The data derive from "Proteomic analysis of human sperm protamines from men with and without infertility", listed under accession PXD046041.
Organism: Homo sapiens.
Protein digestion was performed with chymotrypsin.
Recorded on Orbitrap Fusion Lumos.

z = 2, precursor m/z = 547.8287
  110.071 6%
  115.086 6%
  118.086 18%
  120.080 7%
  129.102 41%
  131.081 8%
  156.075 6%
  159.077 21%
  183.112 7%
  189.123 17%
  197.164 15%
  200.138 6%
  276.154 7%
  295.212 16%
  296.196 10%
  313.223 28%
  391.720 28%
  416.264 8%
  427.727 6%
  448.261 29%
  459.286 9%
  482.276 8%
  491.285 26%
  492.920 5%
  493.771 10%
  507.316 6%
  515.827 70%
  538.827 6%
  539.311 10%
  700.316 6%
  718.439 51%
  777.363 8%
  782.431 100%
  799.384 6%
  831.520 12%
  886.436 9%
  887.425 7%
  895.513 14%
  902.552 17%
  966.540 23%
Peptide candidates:
* KALPM[Oxidation]HIRL (80%)
* KALPMH[Oxidation]IRL (15%)
These differ only in where the modification sits.
From protein: Beta-lactoglobulin (LGB, P02754)
Species: Bos taurus
Neutral mass: 1093.643 Da
What each peak is, assuming the first:
110.071 → Imm-H
183.112 → b2-NH3
200.138 → b2
295.212 → b3-H2O
296.196 → b3-NH3
313.223 → b3
391.720 → y6^2+
416.264 → y7-CH4SO^2+
448.261 → y7^2+
482.276 → b8^2+
515.827 → p-CH4SO^2+
538.827 → p-H2O^2+
539.311 → p-NH3^2+
782.431 → y6
831.520 → y7-CH4SO
895.513 → y7
902.552 → y8-CH4SO
966.540 → y8